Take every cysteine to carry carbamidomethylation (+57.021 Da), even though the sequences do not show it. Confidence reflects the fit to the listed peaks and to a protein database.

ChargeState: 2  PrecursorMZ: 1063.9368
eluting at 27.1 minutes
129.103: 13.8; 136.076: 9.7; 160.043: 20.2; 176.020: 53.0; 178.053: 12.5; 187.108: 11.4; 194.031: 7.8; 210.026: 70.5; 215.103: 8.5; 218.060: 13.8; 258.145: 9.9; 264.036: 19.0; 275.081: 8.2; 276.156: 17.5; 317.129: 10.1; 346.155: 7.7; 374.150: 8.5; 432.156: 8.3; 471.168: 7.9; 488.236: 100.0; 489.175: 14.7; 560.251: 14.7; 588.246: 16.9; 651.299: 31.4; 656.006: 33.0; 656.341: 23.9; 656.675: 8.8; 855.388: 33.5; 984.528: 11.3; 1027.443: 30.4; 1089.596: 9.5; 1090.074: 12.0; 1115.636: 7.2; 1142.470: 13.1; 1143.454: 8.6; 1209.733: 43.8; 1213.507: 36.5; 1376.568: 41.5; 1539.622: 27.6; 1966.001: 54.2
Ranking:
1. DVGCGVYYADGN[Deamidated]GFYPDEK - very high, 98%
PTMs: deamidation on N12 | Explained intensity: 55% | Backbone bonds with an ion: 12 of 18 | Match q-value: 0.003 | Order not fixed by the main ion series: D1-V2, G3-C4, G11-N12, G13-F14, P16-D17, E18-K19
Fragment annotation:
129.103: 13.8 y(1)-H2O; 136.076: 9.7 Imm-Y; 160.043: 20.2 ?; 176.020: 53.0 ?; 178.053: 12.5 ?; 187.108: 11.4 a(2); 194.031: 7.8 ?; 210.026: 70.5 ?; 215.103: 8.5 b(2); 218.060: 13.8 int. GC; 258.145: 9.9 y(2)-H2O; 264.036: 19.0 ?; 275.081: 8.2 int. GCG; 276.156: 17.5 y(2); 317.129: 10.1 int. VGC; 346.155: 7.7 ?; 374.150: 8.5 int. VGCG; 432.156: 8.3 b(4); 471.168: 7.9 b(5)-H2O; 488.236: 100.0 y(4); 489.175: 14.7 b(5); 560.251: 14.7 a(6); 588.246: 16.9 b(6); 651.299: 31.4 y(5); 656.006: 33.0 ?; 656.341: 23.9 ?; 656.675: 8.8 ?; 855.388: 33.5 y(7); 984.528: 11.3 ?; 1027.443: 30.4 y(9); 1089.596: 9.5 ?; 1090.074: 12.0 ?; 1115.636: 7.2 ?; 1142.470: 13.1 y(10); 1143.454: 8.6 ?; 1209.733: 43.8 ?; 1213.507: 36.5 y(11); 1376.568: 41.5 y(12); 1539.622: 27.6 y(13); 1966.001: 54.2 ?

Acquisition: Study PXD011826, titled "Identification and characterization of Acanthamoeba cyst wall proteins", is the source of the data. The sample was prepared from Acanthamoeba castellanii str. Neff. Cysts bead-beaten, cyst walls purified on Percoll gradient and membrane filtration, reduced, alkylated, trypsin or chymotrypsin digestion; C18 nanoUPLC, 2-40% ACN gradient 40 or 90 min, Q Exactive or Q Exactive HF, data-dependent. Conditions of this sample: strain: Neff; material: purified mature cyst walls. Cleaved with trypsin.